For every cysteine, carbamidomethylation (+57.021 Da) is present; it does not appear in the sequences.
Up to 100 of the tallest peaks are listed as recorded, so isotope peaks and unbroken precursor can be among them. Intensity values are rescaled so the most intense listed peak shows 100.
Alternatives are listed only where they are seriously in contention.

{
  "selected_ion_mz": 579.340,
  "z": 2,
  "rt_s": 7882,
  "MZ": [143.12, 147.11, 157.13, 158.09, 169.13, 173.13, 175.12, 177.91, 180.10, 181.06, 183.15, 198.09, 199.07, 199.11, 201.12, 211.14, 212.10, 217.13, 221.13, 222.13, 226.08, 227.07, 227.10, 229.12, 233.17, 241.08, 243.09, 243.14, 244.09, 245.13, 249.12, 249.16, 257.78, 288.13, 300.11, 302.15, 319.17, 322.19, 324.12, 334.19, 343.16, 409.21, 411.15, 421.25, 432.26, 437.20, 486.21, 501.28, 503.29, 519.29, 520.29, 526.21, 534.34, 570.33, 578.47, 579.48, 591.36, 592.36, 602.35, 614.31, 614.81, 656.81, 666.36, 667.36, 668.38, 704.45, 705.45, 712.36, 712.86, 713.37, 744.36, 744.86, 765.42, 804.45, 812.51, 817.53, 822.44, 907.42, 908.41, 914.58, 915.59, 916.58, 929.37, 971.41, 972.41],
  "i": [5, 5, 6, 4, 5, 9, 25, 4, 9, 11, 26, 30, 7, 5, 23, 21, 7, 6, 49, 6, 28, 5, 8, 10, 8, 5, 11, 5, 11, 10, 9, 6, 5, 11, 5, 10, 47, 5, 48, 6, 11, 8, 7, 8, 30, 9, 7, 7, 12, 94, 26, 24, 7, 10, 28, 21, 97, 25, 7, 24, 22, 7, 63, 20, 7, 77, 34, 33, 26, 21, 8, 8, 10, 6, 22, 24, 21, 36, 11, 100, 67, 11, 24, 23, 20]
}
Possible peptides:
#1 QDPLLGLVFR (99%)
Formula: C54H88N14O14
Matched intensity: 35%
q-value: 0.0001
Species: Bdellovibrio bacteriovorus
Neutral mass: 1156.665 Da
Matched peaks: 175.12 is y(1) +R; 322.19 is y(2) +F; 421.25 is y(3) +V; 534.34 is y(4) +L; 591.36 is y(5) +G; 704.45 is y(6) +L; 817.53 is y(7) +L; 914.58 is y(8) +P; 244.09 is b(2) +QD; 158.09 is y(1)-NH3; 226.08 is b(2)-H2O; 227.07 is b(2)-NH3; 324.12 is b(3)-NH3; 437.20 is b(4)-NH3; 570.33 is p-H2O++; 592.36 is y(5) M+1; 705.45 is y(6) M+1; 915.59 is y(8) M+1
Probable co-eluting peptide: LDMEEYMGYVENLK (3+), giving 147.11 is y(1); 229.12 is b(2); 503.29 is y(4); 602.35 is y(5); 765.42 is y(6); 822.44 is y(7)

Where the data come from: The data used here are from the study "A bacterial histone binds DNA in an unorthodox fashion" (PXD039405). Sample details: organism: Bdellovibrio bacteriovorus; material: cells; extract: whole cell extract; method: Q Exactive, HCD, 120 min gradient. Digestion protease: trypsin. Fragmentation was done with HCD.